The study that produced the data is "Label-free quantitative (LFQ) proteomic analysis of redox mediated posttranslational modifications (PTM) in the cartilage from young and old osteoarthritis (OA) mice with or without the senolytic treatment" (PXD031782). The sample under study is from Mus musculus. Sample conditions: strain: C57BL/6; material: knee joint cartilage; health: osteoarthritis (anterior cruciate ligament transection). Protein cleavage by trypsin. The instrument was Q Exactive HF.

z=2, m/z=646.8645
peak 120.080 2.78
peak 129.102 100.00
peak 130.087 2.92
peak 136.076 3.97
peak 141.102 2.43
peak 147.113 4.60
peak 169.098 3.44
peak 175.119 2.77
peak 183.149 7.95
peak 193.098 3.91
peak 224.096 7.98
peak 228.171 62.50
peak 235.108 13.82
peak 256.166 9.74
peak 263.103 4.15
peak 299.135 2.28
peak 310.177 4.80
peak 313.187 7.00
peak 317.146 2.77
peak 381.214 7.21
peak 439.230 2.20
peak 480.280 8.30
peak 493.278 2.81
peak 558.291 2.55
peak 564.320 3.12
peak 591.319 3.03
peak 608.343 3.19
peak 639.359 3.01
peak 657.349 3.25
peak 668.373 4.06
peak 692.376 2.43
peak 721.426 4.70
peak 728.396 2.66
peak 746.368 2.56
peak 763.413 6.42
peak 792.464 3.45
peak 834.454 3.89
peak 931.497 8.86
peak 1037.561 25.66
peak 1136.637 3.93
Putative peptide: [+57.0215]-VVGSTALQVAYK (confidence 90%)
Mods: carbamidomethylation on the N-terminus | Formula: C58H97N15O18 | Matched intensity: 76% | Observed mass: 1291.714 Da
Marked peaks:
y1: 147.113
y2: 310.177
y3: 381.214
y4: 480.280
y5: 608.343
y6: 721.426
y7: 792.464
y10: 1037.561
y11: 1136.637
b2: 256.166
b3: 313.187
y1-17: 130.087
y5-17: 591.319
a1: 129.102
a2: 228.171
int. AY: 235.108
int. GSTA: 317.146
imm(Y): 136.076